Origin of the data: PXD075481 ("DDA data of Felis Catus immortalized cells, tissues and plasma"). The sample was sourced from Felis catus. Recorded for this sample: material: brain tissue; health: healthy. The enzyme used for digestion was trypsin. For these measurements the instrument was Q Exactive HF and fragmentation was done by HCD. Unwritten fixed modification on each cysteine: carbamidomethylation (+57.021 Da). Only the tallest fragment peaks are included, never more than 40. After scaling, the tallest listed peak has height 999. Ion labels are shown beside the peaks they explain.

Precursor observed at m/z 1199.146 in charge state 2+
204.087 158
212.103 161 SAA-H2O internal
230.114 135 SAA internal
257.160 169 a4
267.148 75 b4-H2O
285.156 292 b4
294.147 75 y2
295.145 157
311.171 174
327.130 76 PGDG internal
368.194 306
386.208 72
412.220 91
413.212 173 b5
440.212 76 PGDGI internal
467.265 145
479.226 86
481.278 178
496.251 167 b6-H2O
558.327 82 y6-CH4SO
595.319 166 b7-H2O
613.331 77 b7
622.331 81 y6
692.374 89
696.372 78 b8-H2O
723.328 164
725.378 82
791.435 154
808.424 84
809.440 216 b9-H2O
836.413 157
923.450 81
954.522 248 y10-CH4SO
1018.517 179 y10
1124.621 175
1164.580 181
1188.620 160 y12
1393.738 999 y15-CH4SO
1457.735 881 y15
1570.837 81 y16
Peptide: AGGVQTVTLIPGDGIGPEISAAVM[Oxidation]K
Match confidence: good, 90%
Modifications: oxidation on M24
Calculated mass: 2396.2621 Da
Bond coverage: 9 of 24
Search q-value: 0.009
Source protein: Isocitrate dehydrogenase [NAD] subunit, mitochondrial (IDH3A, A0ABI7Z6N7)
Residues: 28-52
Organism: Felis catus
Precursor neutral mass: 2396.277 Da
Specificity: one end was not made by the enzyme